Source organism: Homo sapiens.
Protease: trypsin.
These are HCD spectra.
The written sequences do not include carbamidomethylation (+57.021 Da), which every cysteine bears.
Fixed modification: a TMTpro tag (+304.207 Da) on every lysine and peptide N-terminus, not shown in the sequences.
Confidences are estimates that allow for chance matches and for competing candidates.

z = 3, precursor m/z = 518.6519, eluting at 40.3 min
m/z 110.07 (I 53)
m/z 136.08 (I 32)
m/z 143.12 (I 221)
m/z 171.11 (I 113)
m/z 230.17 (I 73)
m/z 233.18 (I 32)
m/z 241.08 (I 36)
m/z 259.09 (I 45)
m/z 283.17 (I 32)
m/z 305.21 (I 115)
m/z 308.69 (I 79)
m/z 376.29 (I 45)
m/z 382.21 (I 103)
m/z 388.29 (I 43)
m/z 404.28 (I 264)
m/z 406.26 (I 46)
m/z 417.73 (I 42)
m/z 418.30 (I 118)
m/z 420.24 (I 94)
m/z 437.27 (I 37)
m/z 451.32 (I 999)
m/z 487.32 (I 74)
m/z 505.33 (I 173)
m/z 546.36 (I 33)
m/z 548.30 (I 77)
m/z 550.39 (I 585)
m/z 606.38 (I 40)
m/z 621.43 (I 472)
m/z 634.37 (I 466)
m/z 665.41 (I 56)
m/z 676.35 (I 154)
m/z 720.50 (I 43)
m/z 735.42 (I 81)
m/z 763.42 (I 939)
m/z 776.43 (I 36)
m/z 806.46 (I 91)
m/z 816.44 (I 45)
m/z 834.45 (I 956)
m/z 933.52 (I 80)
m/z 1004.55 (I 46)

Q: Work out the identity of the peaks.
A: y_1 +K = 451.32 | y_2 +V = 550.39 | y_3 +A = 621.43 | y_4 +V = 720.50 | b_1 +V = 404.28 | b_2 +T = 505.33 | b_3 +E = 634.37 | b_4 +E = 763.42 | b_5 +A = 834.45 | b_6 +V = 933.52 | b_7 +A = 1004.55 | b_2-H2O = 487.32 | b_5-H2O = 816.44 | a_1 = 376.29 | a_3 = 606.38 | a_4 = 735.42 | a_5 = 806.46 | internal AV-CO = 143.12 | internal AV = 171.11 | internal EE-H2O = 241.08 | internal EE = 259.09 | intact tag = 305.21

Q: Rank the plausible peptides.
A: VTEEAVAVK
Probability correct: 99%
Other contenders: none

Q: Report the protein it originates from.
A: Serine/threonine-protein kinase Chk1 (CHEK1, O14757), residues 30 to 38.

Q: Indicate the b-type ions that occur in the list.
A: b1, b2, b3, b4, b5, b6 and b7.

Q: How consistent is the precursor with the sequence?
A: Computed m/z 518.6513, giving +1.1 ppm error.